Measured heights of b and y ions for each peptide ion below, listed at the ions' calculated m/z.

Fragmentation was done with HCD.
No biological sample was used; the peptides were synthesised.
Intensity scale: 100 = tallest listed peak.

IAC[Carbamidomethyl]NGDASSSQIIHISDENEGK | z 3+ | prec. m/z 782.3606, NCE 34
• 147.113 : 16.8 (y1)
• 185.128 : 38.5 (b2)
• 204.134 : 33.6 (y2)
• 333.177 : 16.9 (y3)
• 345.159 : 20.0 (b3)
• 447.220 : 16.6 (y4)
• 514.736 : 10.7 (y9^2+)
• 571.278 : 12.3 (y10^2+)
• 576.262 : 20.2 (y5)
• 691.289 : 13.3 (y6)
• 735.365 : 8.8 (y13^2+)
• 778.321 : 73.6 (y7)
• 778.881 : 15.7 (y14^2+)
• 822.397 : 42.6 (y15^2+)
• 857.916 : 51.7 (y16^2+)
• 891.405 : 57.3 (y8)
• 915.429 : 8.4 (y17^2+)
• 943.940 : 23.1 (y18^2+)
• 1000.961 : 19.0 (y19^2+)
• 1028.464 : 100.0 (y9)
• 1080.977 : 7.8 (y20^2+)
• 1091.442 : 10.1 (b11)
• 1116.495 : 13.2 (y21^2+)
• 1141.548 : 59.7 (y10)
• 1254.632 : 16.9 (y11)
• 1469.723 : 8.7 (y13)
• 1556.755 : 10.7 (y14)
• 1643.787 : 10.6 (y15)

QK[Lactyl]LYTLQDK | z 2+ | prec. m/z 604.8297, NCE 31
• 147.113 : 55.4 (y1)
• 262.140 : 57.4 (y2)
• 303.168 : 0.2 (b4^2+)
• 329.182 : 34.1 (b2)
• 384.200 : 2.4 (y6^2+)
• 390.198 : 34.5 (y3)
• 440.742 : 2.5 (y7^2+)
• 442.266 : 11.7 (b3)
• 474.263 : 0.1 (b7^2+)
• 503.282 : 38.8 (y4)
• 540.800 : 1.2 (y8^2+)
• 706.377 : 3.8 (b5)
• 767.393 : 90.1 (y6)
• 819.461 : 2.2 (b6)
• 880.477 : 100.0 (y7)
• 947.520 : 0.3 (b7)
• 1062.547 : 1.8 (b8)
• 1080.594 : 10.7 (y8)

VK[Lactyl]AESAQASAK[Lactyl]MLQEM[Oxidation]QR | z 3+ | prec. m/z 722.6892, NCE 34
• 175.119 : 100.0 (y1)
• 300.192 : 33.3 (b2)
• 303.178 : 25.6 (y2)
• 371.229 : 27.9 (b3)
• 393.703 : 10.3 (b7^2+)
• 450.213 : 23.4 (y3)
• 579.255 : 34.1 (y4)
• 658.341 : 37.2 (b6)
• 707.314 : 45.8 (y5)
• 820.398 : 59.8 (y6)
• 944.468 : 24.7 (b9)
• 951.439 : 58.2 (y7)
• 1015.505 : 26.3 (b10)
• 1151.555 : 27.5 (y8)

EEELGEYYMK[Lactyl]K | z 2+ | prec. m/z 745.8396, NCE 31
• 147.113 : 48.8 (y1)
• 259.092 : 66.4 (b2)
• 347.229 : 64.5 (y2)
• 388.135 : 33.5 (b3)
• 467.223 : 1.5 (y6^2+)
• 478.269 : 47.7 (y3)
• 641.333 : 48.0 (y4)
• 681.318 : 6.4 (y10^2+)
• 687.283 : 1.8 (b6)
• 804.396 : 41.7 (y5)
• 850.346 : 3.7 (b7)
• 933.439 : 12.3 (y6)
• 990.460 : 100.0 (y7)
• 1103.544 : 16.7 (y8)
• 1232.587 : 4.4 (y9)